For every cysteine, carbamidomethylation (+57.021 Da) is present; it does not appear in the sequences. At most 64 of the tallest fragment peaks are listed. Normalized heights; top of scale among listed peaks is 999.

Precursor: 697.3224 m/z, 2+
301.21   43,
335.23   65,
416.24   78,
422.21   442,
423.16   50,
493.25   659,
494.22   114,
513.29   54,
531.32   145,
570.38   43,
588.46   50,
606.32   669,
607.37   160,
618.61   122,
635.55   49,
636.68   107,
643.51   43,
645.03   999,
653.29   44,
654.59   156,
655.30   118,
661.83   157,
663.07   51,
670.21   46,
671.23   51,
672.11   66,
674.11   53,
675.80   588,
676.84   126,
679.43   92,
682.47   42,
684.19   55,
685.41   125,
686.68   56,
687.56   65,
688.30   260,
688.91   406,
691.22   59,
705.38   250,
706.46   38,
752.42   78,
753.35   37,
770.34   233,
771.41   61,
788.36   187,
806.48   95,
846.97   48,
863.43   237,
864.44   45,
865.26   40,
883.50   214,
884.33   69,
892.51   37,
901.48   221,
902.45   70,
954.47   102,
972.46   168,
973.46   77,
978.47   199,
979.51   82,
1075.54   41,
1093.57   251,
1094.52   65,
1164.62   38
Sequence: ASAADDGTVIASCR (99%)
Modified residues: only the fixed ones; Theoretical neutral mass: 1392.6303 Da; Share of listed intensity explained: 62%; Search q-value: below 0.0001; Organism: Eubacterium limosum
Assigned peaks: 301.21 [b_4], 335.23 [y_2], 416.24 [b_5], 422.21 [y_3], 423.16 [y_3 isotope], 493.25 [y_4], 494.22 [y_4 isotope], 513.29 [b_6-H2O], 531.32 [b_6], 570.38 [b_7-H2O], 606.32 [y_5], 607.37 [y_5 isotope], 618.61 [y_12 2+], 661.83 [y_13 2+], 671.23 [b_8-H2O], 688.30 [precursor-H2O 2+], 705.38 [y_6], 706.46 [y_6 isotope], 770.34 [b_9-H2O], 771.41 [b_9-H2O isotope], 788.36 [b_9], 806.48 [y_7], 863.43 [y_8], 864.44 [y_8 isotope], 883.50 [b_10-H2O], 884.33 [b_10-H2O isotope], 901.48 [b_10], 902.45 [b_10 isotope], 954.47 [b_11-H2O], 972.46 [b_11], 973.46 [b_11 isotope], 978.47 [y_9], 979.51 [y_9 isotope], 1075.54 [y_10-H2O], 1093.57 [y_10], 1094.52 [y_10 isotope], 1164.62 [y_11]

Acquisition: Sample from Eubacterium limosum. Sample conditions: strain: ATCC 8486; material: cells; medium: defined medium with 50 mM proline betaine; treatment: growth substrate proline betaine. Peptides were generated by digestion with trypsin. Spectrometer: Orbitrap Fusion. Fragment masses are of low resolution, good to about 0.5 m/z.